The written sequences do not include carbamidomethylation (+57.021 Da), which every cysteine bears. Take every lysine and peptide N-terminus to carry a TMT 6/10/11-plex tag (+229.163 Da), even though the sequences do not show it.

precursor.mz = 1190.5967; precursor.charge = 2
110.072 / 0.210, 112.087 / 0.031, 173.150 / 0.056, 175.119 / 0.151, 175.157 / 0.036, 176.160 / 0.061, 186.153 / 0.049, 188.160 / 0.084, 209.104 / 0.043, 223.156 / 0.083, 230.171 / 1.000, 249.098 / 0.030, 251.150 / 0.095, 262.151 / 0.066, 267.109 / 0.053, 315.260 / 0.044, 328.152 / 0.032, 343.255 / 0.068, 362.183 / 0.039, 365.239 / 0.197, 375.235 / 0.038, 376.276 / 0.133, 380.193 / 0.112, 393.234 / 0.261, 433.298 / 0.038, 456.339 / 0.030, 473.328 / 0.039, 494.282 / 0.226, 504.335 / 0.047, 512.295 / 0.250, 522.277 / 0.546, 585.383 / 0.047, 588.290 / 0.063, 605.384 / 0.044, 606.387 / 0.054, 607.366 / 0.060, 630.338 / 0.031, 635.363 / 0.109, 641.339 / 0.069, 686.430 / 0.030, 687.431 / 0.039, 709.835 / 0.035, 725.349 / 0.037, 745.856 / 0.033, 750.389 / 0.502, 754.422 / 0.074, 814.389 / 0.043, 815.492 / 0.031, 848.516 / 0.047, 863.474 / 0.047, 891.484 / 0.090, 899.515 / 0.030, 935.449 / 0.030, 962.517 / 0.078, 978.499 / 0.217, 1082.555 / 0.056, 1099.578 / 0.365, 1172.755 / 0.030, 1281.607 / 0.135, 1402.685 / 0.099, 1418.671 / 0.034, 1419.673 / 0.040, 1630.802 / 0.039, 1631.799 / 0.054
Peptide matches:
1. YEIDLDTSDHAHLEHISR (0.99)
PTMs: only the fixed ones; Molecular formula: C100[13C]4H159N28[15N]O35; Calculated monoisotopic mass: 2379.1658 Da; Bond coverage: 15 of 17; Source protein: ATP-dependent 6-phosphofructokinase, muscle type (Pfkm, P47857); Protein positions: 755-772; Stretches of unproven order: T7-D9
Peak assignments: y1 = 175.119; y2 = 262.151; y3 = 375.235; y4 = 512.295; y5 = 641.339; y6 = 754.422; y7 = 891.484; y8 = 962.517; y9 = 1099.578; y12 = 1402.685; y14 = 1630.802; b1 = 393.234; b2 = 522.277; b3 = 635.363; b4 = 750.389; b5 = 863.474; b6 = 978.499; b9 = 1281.607; b10 = 1418.671; b10 2+ = 709.835; y9-NH3 = 1082.555; a1 = 365.239; a2 = 494.282; a3 = 607.366; internal HA = 209.104; internal HL-CO = 223.156; internal EH-H2O = 249.098; internal HL = 251.150; internal EH = 267.109; internal HLE-H2O = 362.183; internal HLE = 380.193; immonium H = 110.072; immonium R-NH3 = 112.087; whole tag = 230.171; b10 M+1 = 1419.673; y14 M+1 = 1631.799

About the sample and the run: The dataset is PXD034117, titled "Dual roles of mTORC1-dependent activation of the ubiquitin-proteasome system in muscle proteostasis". Sample source (organism): Mus musculus. Recorded for this sample: material: skeletal muscle. Digest: trypsin. Measured on Q Exactive HF.